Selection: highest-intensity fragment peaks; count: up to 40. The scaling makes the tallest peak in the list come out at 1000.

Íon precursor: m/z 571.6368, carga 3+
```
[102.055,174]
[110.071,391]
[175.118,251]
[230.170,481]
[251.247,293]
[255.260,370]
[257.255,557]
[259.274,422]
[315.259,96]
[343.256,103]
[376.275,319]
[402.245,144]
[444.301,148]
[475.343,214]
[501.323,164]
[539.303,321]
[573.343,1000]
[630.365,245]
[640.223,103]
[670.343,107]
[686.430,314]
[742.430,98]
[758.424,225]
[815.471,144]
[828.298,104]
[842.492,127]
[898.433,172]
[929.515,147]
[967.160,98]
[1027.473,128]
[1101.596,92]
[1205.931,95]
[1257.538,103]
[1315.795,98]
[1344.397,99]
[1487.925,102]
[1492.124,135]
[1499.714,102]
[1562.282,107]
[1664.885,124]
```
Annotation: b3 573.343, cleaved tag 230.170, imm. H 110.071, y4 539.303, b4 686.430, y1 175.118, imm. E 102.055, y7 898.433, b2 444.301, b6 929.515, y3 402.245, b5 815.471, y8 1027.473, y5 670.343, b1 343.256, a1 315.259
Best hit: [TMT6plex]-ITEIENNMHNLR (firm, 99%)
Elemental formula: C69[13C]4H122N21[15N]O23S
Precursor error: +0.4 ppm
Backbone bonds with an ion: 10 of 11
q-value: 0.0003
Source protein: Centrosomal protein CEP128 (MGAL_10B056176, A0A8B6FR98)
Protein positions: 281-292
Organism: Mytilus galloprovincialis
Precursor neutral mass: 1711.889 Da
Order taken from the database: N10-L11

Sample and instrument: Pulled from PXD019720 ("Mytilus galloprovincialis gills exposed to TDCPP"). The sample is from Mytilus galloprovincialis. The digesting enzyme was trypsin. MS used: LTQ Orbitrap Elite.